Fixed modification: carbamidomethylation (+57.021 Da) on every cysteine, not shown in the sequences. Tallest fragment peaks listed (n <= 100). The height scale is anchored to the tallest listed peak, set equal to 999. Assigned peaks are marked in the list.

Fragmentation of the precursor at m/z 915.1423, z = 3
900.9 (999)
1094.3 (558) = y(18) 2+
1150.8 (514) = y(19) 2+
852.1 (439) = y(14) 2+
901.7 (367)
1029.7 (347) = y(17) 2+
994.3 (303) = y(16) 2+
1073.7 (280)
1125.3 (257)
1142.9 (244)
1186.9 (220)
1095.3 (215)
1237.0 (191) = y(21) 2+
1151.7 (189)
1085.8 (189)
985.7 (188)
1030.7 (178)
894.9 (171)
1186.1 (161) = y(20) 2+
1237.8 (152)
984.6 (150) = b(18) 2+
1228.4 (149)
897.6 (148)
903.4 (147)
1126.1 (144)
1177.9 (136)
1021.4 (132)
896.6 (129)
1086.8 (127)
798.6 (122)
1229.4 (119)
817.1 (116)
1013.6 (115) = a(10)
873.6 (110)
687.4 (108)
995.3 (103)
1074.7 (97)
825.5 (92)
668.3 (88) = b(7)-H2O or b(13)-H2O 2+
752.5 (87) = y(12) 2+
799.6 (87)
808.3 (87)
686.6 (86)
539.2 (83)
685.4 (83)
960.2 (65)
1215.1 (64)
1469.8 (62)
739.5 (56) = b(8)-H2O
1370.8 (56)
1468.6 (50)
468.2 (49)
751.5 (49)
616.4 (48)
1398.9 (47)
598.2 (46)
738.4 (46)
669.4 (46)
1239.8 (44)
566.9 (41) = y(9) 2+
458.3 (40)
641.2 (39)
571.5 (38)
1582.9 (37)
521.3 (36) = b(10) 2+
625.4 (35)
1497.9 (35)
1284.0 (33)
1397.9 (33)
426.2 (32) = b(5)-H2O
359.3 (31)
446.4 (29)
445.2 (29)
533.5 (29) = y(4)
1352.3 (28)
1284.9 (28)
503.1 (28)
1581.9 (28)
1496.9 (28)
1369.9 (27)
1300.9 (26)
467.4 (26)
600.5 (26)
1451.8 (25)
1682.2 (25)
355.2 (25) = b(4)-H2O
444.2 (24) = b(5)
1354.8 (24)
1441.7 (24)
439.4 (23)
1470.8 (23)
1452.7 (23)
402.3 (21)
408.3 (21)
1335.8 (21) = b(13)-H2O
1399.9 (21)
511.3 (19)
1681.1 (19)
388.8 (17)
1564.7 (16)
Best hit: ASITALEAK[Carbamyl]IAQLEEQLDNETKER (85%)
Molecular formula: C115H195N33O44; Calculated mass: 2742.4036 Da; Error: +0.5 ppm; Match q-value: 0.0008; Protein match: Myosin-9 (MYH9, P35579); Organism: Homo sapiens; Measured neutral mass: 2742.405 Da

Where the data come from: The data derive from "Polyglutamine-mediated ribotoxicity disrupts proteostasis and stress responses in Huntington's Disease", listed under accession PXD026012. The study covers Homo sapiens and Mus musculus. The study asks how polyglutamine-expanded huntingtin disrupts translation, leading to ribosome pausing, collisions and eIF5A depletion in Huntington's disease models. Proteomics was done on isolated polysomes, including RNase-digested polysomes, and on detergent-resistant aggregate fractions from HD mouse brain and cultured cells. Sample details: method: CID, ion trap MS/MS peak list (MaxQuant). Protease for the digest: trypsin. MS2 resolution: low (0.5 m/z tolerance).